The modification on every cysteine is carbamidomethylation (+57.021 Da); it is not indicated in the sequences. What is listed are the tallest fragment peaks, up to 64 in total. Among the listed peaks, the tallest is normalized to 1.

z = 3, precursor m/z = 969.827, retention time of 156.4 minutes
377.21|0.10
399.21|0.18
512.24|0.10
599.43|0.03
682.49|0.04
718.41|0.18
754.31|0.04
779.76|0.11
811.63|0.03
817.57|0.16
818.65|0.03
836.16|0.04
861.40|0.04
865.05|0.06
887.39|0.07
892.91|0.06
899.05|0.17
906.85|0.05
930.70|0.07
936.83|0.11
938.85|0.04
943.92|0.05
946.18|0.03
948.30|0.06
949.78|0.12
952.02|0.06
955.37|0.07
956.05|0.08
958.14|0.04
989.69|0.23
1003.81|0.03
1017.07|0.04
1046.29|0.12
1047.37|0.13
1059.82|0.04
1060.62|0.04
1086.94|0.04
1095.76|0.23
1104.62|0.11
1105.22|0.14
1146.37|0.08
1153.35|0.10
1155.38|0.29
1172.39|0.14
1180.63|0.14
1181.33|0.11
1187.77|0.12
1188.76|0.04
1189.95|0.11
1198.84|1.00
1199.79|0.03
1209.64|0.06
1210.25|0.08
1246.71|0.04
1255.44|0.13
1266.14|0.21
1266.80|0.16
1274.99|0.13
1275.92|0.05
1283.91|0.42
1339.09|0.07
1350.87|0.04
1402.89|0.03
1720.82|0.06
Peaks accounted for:
1198.84 → y(21)²⁺
1283.91 → y(23)²⁺
1155.38 → y(20)²⁺
1095.76 → b(20)²⁺ or y(19)-H2O²⁺
989.69 → b(18)²⁺
1266.14 → b(23)²⁺
718.41 → y(6)
399.21 → b(4)
899.05 → y(24)³⁺
817.57 → y(7)
1180.63 → b(11)
1047.37 → y(18)²⁺
1255.44 → y(22)²⁺
1187.77 → y(10)
1046.29 → b(19)²⁺
936.83 → y(25)³⁺
1104.62 → y(19)²⁺
779.76 → y(13)²⁺
1153.35 → b(21)²⁺
377.21 → y(3)
512.24 → b(5)
930.70 → y(8)
1720.82 → b(16)
1059.82 → y(9)
1188.76 → y(10) iso1
836.16 → y(14)²⁺
682.49 → b(7)-H2O
818.65 → y(7) iso1
599.43 → b(6)
946.18 → y(16)²⁺
1003.81 → y(17)²⁺
811.63 → b(15)²⁺
Possible sequences:
1. [+43.0058]-GLQGLSTDSDYGLRDVQELVDLLTEK (prob. 85%)
From protein: Manganese-binding lipoprotein MntA (mntA, O34385) | Precursor neutral mass: 2906.459 Da

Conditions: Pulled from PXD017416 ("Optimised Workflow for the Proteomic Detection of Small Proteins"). Organism(s): Bacillus subtilis subsp. subtilis str. 168. Sample conditions: strain: 168 trp+; material: cells; extract: Lys-C digest; method: LTQ Orbitrap Elite, CID. Fragmentation = CID. Fragment tolerance: 0.5 m/z.